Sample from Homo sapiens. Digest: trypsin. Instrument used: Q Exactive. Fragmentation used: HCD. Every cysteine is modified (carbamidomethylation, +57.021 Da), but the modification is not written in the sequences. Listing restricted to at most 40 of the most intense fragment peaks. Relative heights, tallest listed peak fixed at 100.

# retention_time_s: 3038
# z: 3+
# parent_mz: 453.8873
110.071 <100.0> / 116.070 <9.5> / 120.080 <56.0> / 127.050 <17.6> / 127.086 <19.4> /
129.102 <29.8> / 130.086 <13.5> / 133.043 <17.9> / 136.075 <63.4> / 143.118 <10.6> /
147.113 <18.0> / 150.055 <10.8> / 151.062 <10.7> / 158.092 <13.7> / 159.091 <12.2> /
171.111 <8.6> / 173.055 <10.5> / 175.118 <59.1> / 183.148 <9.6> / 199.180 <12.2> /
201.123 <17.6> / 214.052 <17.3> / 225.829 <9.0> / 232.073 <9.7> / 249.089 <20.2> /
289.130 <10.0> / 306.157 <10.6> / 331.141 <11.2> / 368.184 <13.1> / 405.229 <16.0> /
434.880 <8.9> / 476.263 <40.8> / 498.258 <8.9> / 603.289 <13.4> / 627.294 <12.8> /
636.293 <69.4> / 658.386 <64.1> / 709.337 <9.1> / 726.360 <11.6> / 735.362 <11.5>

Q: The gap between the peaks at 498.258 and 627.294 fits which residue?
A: The difference is 129.036, which corresponds to glutamate (E), residue mass 129.043.

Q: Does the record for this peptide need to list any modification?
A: No, none.

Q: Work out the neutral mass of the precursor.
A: Applying (m/z − 1.00728) × 3 yields 1358.640 Da.

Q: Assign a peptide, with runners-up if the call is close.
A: GPDNHLVEWHR
Confidence in the match: confident, 99%
Could also be: -

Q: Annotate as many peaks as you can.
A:
175.118  y1
498.258  y3
627.294  y4
726.360  y5
603.289  y9^2+
434.880  y10^3+
158.092  y1-17
709.337  y5-17
127.086  a2
110.071  imm. H
159.091  imm. W